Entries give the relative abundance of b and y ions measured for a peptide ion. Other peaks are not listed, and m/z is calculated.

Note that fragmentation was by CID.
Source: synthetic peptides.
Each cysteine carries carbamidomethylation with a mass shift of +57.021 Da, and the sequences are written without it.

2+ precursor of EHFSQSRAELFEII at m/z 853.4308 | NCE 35
(245.186 : 1) y2
(267.109 : 1) b2
(374.229 : 1) y3
(414.177 : 1) b3
(472.223 : 1) b8²⁺
(521.297 : 2) y4
(539.301 : 2) y9²⁺
(593.286 : 5) b10²⁺
(603.330 : 1) y10²⁺
(629.268 : 2) b5
(634.381 : 2) y5
(666.820 : 15) b11²⁺
(716.300 : 1) b6
(720.380 : 1) y12²⁺
(731.341 : 74) b12²⁺
(763.424 : 2) y6
(787.884 : 100) b13²⁺
(834.461 : 1) y7
(872.401 : 2) b7
(943.438 : 1) b8
(990.562 : 1) y8
(1072.481 : 5) b9
(1077.594 : 3) y9
(1185.565 : 9) b10
(1205.652 : 1) y10
(1292.684 : 3) y11
(1332.633 : 6) b11
(1439.753 : 4) y12
(1461.676 : 2) b12

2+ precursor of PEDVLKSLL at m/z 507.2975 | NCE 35
(227.103 : 43) b2
(245.186 : 9) y2
(287.202 : 1) y5²⁺
(332.218 : 5) y3
(336.736 : 1) y6²⁺
(342.130 : 56) b3
(385.208 : 6) b7²⁺
(394.250 : 1) y7²⁺
(441.198 : 72) b4
(441.750 : 72) b8²⁺
(458.771 : 1) y8²⁺
(460.313 : 35) y4
(554.282 : 70) b5
(573.397 : 51) y5
(672.465 : 23) y6
(682.377 : 31) b6
(769.409 : 16) b7
(787.492 : 100) y7
(882.493 : 23) b8
(916.535 : 22) y8

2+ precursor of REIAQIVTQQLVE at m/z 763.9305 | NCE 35
(247.129 : 3) y2
(286.151 : 1) b2
(356.211 : 1) b6²⁺
(360.213 : 2) y3
(399.235 : 4) b3
(405.745 : 1) b7²⁺
(456.269 : 1) b8²⁺
(470.272 : 8) b4
(488.271 : 8) y4
(520.298 : 4) b9²⁺
(584.328 : 60) b10²⁺
(598.331 : 20) b5
(616.330 : 7) y5
(640.870 : 100) b11²⁺
(690.404 : 86) b12²⁺
(711.415 : 29) b6
(717.378 : 24) y6
(810.483 : 65) b7
(816.446 : 12) y7
(911.531 : 17) b8
(929.530 : 7) y8
(1039.589 : 24) b9
(1057.589 : 3) y9
(1128.626 : 4) y10
(1167.648 : 16) b10
(1241.710 : 1) y11
(1280.732 : 17) b11
(1370.753 : 1) y12
(1379.801 : 1) b12

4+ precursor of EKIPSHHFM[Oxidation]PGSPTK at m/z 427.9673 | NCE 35
(129.576 : 8) b2²⁺
(147.113 : 7) y1
(173.110 : 8) y3²⁺
(186.118 : 1) b3²⁺
(216.626 : 6) y4²⁺
(231.462 : 1) b6³⁺
(234.644 : 1) b4²⁺
(245.137 : 4) y5²⁺
(248.160 : 5) y2
(258.145 : 1) b2
(277.149 : 1) b7³⁺
(278.160 : 1) b5²⁺
(293.663 : 47) y6²⁺
(326.171 : 3) b8³⁺
(339.832 : 3) y9³⁺
(345.213 : 58) y3
(367.181 : 6) y7²⁺
(371.229 : 5) b3
(375.183 : 51) b9³⁺
(407.534 : 69) b10³⁺
(414.529 : 53) y11³⁺
(432.245 : 26) y4
(440.715 : 36) y8²⁺
(446.880 : 17) y12³⁺
(455.552 : 12) b12³⁺
(468.282 : 1) b4
(484.575 : 6) y13³⁺
(488.754 : 10) b8²⁺
(489.267 : 21) y5
(509.245 : 7) y9²⁺
(521.586 : 16) b14³⁺
(555.314 : 4) b5
(562.271 : 24) b9²⁺
(577.774 : 10) y10²⁺
(586.320 : 100) y6
(669.817 : 1) y12²⁺
(682.824 : 3) b12²⁺
(692.373 : 3) b6
(726.359 : 2) y13²⁺
(731.351 : 1) b13²⁺
(880.423 : 1) y8

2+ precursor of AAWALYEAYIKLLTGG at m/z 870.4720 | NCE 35
(329.161 : 6) b3
(347.193 : 4) y4
(400.198 : 8) b4
(460.277 : 10) y5
(468.282 : 3) y9²⁺
(513.282 : 13) b5
(588.372 : 56) y6
(614.335 : 3) y11²⁺
(640.837 : 22) b11²⁺
(676.345 : 20) b6
(697.379 : 68) b12²⁺
(701.456 : 32) y7
(706.395 : 23) y13²⁺
(753.921 : 86) b13²⁺
(799.435 : 8) y14²⁺
(804.445 : 100) b14²⁺
(805.388 : 94) b7
(832.956 : 77) b15²⁺
(834.953 : 12) y15²⁺
(876.425 : 12) b8
(935.556 : 12) y9
(1039.488 : 42) b9
(1064.599 : 13) y10
(1152.572 : 73) b10
(1227.662 : 18) y11
(1280.667 : 19) b11
(1340.746 : 6) y12
(1393.751 : 33) b12
(1411.783 : 3) y13
(1506.836 : 76) b13
(1607.883 : 1) b14

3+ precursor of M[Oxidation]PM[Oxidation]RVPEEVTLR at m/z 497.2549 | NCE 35
(175.119 : 8) y1
(244.663 : 3) y4²⁺
(245.095 : 11) b2
(274.620 : 16) b4²⁺
(288.203 : 9) y2
(309.184 : 7) y5²⁺
(324.154 : 52) b5²⁺
(372.680 : 11) b6²⁺
(373.706 : 2) y6²⁺
(389.251 : 61) y3
(392.131 : 10) b3
(422.232 : 100) y7²⁺
(437.202 : 38) b7²⁺
(471.766 : 8) y8²⁺
(488.319 : 76) y4
(501.723 : 5) b8²⁺
(548.232 : 8) b4
(549.817 : 37) y9²⁺
(551.257 : 21) b9²⁺
(601.781 : 5) b10²⁺
(617.362 : 47) y5
(623.335 : 74) y10²⁺
(647.300 : 39) b5
(658.323 : 1) b11²⁺
(671.861 : 89) y11²⁺
(746.404 : 18) y6
(843.457 : 96) y7
(873.396 : 5) b7
(942.525 : 1) y8
(1002.438 : 3) b8

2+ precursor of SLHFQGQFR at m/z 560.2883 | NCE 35
(175.119 : 1) y1
(201.123 : 14) b2
(243.129 : 1) b4²⁺
(254.137 : 1) y4²⁺
(307.158 : 1) b5²⁺
(318.167 : 1) y5²⁺
(322.187 : 1) y2
(335.669 : 1) b6²⁺
(338.182 : 1) b3
(391.701 : 1) y6²⁺
(399.698 : 1) b7²⁺
(450.246 : 1) y3
(460.230 : 11) y7²⁺
(473.233 : 1) b8²⁺
(485.251 : 1) b4
(507.267 : 1) y4
(516.772 : 2) y8²⁺
(613.309 : 1) b5
(635.326 : 1) y5
(670.331 : 1) b6
(782.394 : 1) y6
(798.389 : 1) b7
(919.453 : 100) y7
(945.458 : 1) b8
(1032.537 : 1) y8